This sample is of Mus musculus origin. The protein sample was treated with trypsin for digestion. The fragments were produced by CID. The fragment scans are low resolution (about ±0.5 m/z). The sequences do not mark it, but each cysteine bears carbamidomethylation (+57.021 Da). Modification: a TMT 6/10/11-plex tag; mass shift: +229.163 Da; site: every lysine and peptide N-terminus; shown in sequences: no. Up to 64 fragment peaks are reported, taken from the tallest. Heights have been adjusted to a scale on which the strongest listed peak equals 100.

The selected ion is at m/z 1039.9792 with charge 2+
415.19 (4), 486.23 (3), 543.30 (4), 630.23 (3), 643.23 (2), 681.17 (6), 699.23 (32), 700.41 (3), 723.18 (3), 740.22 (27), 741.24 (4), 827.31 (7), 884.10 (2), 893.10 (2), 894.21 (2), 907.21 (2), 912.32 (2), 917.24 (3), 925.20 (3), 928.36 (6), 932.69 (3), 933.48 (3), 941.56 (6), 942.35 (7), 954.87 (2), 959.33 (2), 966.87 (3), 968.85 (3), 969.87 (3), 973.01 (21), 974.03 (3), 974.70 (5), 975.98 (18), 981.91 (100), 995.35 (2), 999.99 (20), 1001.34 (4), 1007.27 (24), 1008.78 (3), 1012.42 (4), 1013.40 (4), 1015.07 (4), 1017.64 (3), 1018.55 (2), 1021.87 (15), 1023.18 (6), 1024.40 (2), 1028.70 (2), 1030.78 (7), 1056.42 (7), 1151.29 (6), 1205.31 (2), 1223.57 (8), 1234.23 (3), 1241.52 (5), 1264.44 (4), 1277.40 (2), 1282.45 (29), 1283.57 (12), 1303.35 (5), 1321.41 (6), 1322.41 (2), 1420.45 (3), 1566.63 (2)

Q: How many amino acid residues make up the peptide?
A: It contains 19 residues.

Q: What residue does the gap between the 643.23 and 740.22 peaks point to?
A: Peak-to-peak difference 96.99; matches proline (P), residue mass 97.05.

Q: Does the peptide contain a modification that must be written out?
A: Yep: phosphorylation on S7.

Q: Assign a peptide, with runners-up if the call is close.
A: GGAAGSS(ph)PEQTSPPGGAWR
P(correct): 95%

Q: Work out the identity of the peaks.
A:
643.23 → y6
740.22 → y7
827.31 → y8
928.36 → y9
1056.42 → y10
1282.45 → y12
415.19 → b3
486.23 → b4
543.30 → b5
630.23 → b6
894.21 → b8
1023.18 → b9
1151.29 → b10
723.18 → y7-NH3
1264.44 → y12-H2O
1566.63 → y16-H3PO4
699.23 → b7-H3PO4
925.20 → b9-H3PO4
1241.52 → b12-H3PO4
1321.41 → b12-H2O
995.35 → a9
700.41 → b7-H3PO4 isotope
741.24 → y7 isotope
1283.57 → y12 isotope

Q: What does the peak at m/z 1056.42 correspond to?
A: For m/z 1056.42, the assignment is y10: the last 10 residues (QTSPPGGAWR), charge 1+.

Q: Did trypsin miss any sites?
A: No, none.

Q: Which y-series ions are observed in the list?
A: y6, y7, y8, y9, y10 and y12.